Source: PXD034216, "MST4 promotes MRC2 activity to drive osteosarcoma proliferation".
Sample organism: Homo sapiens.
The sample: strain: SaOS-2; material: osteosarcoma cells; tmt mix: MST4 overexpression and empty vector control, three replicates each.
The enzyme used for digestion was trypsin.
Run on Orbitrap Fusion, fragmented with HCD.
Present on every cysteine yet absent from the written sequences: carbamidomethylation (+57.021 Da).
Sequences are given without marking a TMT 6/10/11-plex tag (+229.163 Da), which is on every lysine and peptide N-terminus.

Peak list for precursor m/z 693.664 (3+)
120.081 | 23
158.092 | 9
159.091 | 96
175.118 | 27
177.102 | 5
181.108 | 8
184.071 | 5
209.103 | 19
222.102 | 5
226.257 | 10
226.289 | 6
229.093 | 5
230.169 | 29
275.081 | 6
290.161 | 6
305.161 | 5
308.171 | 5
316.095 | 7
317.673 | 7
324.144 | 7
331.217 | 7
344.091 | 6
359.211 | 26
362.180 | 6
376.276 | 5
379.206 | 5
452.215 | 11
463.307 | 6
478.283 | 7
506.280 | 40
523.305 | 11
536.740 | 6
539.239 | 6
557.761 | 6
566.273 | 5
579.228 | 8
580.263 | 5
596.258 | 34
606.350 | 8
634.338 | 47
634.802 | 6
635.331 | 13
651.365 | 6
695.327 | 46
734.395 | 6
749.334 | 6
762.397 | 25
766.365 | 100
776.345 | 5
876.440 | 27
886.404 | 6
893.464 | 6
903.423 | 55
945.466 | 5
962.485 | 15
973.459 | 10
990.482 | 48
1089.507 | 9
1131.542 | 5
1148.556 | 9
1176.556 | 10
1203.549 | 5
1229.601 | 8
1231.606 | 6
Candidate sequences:
1. EFQQNNWHAVGCGFR | 99%
PTMs: only the fixed ones
Chemical formula: C89[13C]4H132N27[15N]O25S
Bonds covered: 13 of 14
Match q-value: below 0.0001
From protein: Methionine adenosyltransferase 2 subunit beta (MAT2B, Q9NZL9)
Location: 47-61
Organism: Homo sapiens
Precursor neutral mass: 2077.970 Da
Marked peaks:
y1	175.118
y3	379.206
y4	539.239
y5	596.258
y6	695.327
y7	766.365
y8	903.423
y8++	452.215
y9	1089.507
y10	1203.549
b1	359.211
b2	506.280
b3	634.338
b4	762.397
b5	876.440
b6	990.482
b7	1176.556
y1-NH3	158.092
y2-NH3	305.161
y3-NH3	362.180
y5-NH3	579.228
y7-NH3	749.334
y8-NH3	886.404
y9-NH3++	536.740
b6-NH3	973.459
a1	331.217
a2	478.283
a6	962.485
HA-CO internal	181.108
HA internal	209.103
NN internal	229.093
GCG internal	275.081
HAV internal	308.171
WH internal	324.144
imm(F)	120.081
imm(W)	159.091
whole tag	230.169